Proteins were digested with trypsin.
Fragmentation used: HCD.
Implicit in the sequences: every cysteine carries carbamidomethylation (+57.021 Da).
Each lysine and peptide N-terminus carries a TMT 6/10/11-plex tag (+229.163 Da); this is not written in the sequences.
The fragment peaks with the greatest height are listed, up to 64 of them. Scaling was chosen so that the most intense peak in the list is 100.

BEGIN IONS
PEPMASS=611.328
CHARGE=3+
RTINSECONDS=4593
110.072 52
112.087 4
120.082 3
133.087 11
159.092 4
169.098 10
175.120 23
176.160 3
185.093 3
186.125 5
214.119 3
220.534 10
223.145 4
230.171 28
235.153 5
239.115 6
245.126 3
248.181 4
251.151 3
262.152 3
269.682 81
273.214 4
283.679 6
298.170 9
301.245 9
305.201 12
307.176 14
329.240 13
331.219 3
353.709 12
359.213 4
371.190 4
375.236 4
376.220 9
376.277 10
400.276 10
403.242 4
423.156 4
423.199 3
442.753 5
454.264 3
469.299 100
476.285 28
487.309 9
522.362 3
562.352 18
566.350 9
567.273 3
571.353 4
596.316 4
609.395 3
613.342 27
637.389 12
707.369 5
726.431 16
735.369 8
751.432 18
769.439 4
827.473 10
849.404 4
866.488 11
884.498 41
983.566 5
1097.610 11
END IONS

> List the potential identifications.
VAS(+79.97)PANVGTLHTLSR, secure, 99%

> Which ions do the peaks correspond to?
[(110.072, "immonium H"), (112.087, "immonium R-17"), (169.098, "int. PA"), (175.120, "y1"), (186.125, "int. NV-28"), (214.119, "int. NV"), (230.171, "cleaved tag"), (239.115, "int. HT"), (245.126, "y2-17"), (251.151, "int. LH"), (262.152, "y2"), (298.170, "y5-18^2"), (301.245, "a1"), (307.176, "y5^2"), (329.240, "b1"), (375.236, "y3"), (400.276, "b2"), (442.753, "y8^2"), (469.299, "b3-98"), (476.285, "y4"), (566.350, "b4-98"), (567.273, "b3"), (596.316, "y5-17"), (613.342, "y5"), (637.389, "b5-98"), (707.369, "a5"), (726.431, "y6"), (735.369, "b5"), (751.432, "b6-98"), (827.473, "y7"), (849.404, "b6"), (866.488, "y8-18"), (884.498, "y8"), (983.566, "y9"), (1097.610, "y10")]

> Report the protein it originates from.
Guanine nucleotide exchange protein SMCR8 (Smcr8, Q3UMB5), residues 786 to 800.

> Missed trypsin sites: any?
No, none.